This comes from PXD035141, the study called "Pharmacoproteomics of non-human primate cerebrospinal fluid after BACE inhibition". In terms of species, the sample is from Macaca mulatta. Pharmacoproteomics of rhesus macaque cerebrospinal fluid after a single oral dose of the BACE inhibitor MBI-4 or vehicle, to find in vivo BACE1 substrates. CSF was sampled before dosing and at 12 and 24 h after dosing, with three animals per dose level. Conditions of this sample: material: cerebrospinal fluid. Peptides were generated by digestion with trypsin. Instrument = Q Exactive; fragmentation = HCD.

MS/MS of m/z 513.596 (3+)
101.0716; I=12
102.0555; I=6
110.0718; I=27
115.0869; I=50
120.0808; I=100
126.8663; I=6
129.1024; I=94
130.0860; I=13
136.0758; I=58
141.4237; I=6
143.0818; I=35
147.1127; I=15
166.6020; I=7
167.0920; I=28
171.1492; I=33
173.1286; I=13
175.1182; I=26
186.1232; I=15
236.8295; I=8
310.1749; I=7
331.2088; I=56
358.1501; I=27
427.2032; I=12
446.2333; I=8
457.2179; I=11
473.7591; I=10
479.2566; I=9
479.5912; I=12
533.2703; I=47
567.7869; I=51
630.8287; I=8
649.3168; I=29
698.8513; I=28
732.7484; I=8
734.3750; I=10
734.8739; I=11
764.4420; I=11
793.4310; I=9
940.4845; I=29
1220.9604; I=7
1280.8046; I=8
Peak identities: 175.1182 (y1 +R), 331.2088 (y3 +GV), 446.2333 (y4 +D), 533.2703 (y5 +S), 793.4310 (y7 +FI), 940.4845 (y8 +F), 567.7869 (y9 2+ +H(+57.02)), 649.3168 (y10 2+ +Y), 698.8513 (y11 2+ +V), 734.3750 (y12 2+ +A), 143.0818 (b2 +AA), 115.0869 (a2), 358.1501 (int(YH(+57.02))), 457.2179 (int(VYH(+57.02))), 110.0718 (immonium H), 120.0808 (immonium F), 136.0758 (immonium Y), 734.8739 (y12 2+ isotope)
Proposed peptide: AAVYH(+57.02)FFISDGVR
Assignment confidence: 90%
Next best: none found
Elemental formula: C72H103N19O19
Bonds covered: 10 of 12
Order not shown by the fragments: F7-I8, G11-V12